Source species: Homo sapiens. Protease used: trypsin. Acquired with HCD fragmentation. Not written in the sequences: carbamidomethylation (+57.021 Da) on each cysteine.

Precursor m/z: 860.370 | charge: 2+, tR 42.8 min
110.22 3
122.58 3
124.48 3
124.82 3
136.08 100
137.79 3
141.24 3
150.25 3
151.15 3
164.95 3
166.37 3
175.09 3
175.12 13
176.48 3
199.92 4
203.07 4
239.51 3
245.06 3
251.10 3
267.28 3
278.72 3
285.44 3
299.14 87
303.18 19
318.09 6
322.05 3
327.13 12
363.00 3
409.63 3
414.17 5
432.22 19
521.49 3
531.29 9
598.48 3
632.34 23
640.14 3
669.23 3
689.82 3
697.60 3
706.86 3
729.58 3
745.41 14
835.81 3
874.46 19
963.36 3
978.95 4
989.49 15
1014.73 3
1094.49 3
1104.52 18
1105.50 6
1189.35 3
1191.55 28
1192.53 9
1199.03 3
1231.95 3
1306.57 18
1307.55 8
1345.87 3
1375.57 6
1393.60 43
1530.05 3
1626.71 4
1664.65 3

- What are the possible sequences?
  {"YYSDSDDELTVEQR": 0.99}

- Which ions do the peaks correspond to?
  - 136.08: immonium Y
- 299.14: a2+
- 1393.60: y12+
- 1191.55: y10+
- 632.34: y5+
- 303.18: y2+
- 432.22: y3+
- 874.46: y7+
- 1104.52: y9+
- 1306.57: y11+
- 989.49: y8+
- 745.41: y6+
- 175.12: y1+
- 327.13: b2+
- 531.29: y4+
- 318.09: DSD internal
- 414.17: b3+
- 203.07: SD internal
- 251.10: YS internal

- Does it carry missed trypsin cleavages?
  No missed sites.